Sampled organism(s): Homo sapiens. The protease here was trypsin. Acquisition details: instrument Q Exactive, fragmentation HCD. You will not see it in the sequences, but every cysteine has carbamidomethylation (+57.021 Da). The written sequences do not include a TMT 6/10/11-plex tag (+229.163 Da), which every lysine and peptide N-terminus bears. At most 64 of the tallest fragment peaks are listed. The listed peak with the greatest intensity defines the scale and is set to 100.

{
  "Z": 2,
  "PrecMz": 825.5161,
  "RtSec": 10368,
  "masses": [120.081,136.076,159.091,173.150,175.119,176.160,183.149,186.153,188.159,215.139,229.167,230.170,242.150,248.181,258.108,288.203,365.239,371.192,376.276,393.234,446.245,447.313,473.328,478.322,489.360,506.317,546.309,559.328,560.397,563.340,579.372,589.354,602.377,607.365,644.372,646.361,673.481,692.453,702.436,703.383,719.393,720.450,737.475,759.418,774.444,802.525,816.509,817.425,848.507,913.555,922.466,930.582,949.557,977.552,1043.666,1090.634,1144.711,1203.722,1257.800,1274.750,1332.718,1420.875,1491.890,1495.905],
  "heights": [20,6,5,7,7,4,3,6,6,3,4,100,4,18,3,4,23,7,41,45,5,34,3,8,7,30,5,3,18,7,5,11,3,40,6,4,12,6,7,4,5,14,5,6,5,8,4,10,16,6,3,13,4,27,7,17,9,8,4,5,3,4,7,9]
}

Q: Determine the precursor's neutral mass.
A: 1649.018 Da, from (m/z − 1.00728) × 2.

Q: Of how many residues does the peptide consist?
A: It has 10 residues.

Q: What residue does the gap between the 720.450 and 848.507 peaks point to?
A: The residue mass of glutamine (Q) is 128.059, which matches the gap of 128.057.

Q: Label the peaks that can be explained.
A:
136.076,immonium Y
215.139,int(LT)
230.170,intact tag
242.150,int(IQ)
258.108,int(QE)
365.239,a1
371.192,int(IQE)
376.276,y1
393.234,b1
447.313,y2
478.322,a2
506.317,b2
560.397,y3
579.372,a3
589.354,b3-18
607.365,b3
673.481,y4
692.453,a4
702.436,b4-18
720.450,b4
802.525,y5
816.509,p-18^2+
848.507,b5
913.555,y6-17
930.582,y6
949.557,a6
977.552,b6
1043.666,y7
1090.634,b7
1144.711,y8
1203.722,b8
1257.800,y9
1274.750,b9

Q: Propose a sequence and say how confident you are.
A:
1) YLTIQELLAK (prob. 0.99)